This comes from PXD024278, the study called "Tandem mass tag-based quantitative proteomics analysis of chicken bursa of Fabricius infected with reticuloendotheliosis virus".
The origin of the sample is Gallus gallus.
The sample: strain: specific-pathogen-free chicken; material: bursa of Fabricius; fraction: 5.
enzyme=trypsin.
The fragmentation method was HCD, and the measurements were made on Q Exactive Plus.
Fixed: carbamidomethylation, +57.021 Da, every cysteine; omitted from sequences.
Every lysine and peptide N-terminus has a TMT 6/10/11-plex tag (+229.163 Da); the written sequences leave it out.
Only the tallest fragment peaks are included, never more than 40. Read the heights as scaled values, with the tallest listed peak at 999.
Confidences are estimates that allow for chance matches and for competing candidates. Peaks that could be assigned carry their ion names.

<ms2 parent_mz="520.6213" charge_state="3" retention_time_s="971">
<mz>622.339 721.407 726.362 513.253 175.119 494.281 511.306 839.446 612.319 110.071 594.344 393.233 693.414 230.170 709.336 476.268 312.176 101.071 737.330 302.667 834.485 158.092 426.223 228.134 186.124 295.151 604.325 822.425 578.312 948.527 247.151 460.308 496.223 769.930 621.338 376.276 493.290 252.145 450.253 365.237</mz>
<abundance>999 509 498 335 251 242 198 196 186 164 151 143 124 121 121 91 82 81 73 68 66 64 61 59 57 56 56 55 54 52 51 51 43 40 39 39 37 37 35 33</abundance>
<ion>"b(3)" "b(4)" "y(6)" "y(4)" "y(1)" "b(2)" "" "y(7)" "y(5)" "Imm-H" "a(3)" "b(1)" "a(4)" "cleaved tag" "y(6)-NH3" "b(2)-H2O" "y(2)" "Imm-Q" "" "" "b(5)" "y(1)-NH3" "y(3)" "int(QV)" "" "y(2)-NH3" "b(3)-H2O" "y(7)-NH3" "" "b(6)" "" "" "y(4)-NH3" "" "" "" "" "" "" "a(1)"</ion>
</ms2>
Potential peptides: {"YTQVLNVSNHR": "firm, 99%"}
Mods: only the fixed ones
Monoisotopic mass: 1558.8419 Da
Mass error: +0.1 ppm
Protein match: Proto-oncogene c-Rel (REL, P16236)
Protein positions: 495-505
Species: Gallus gallus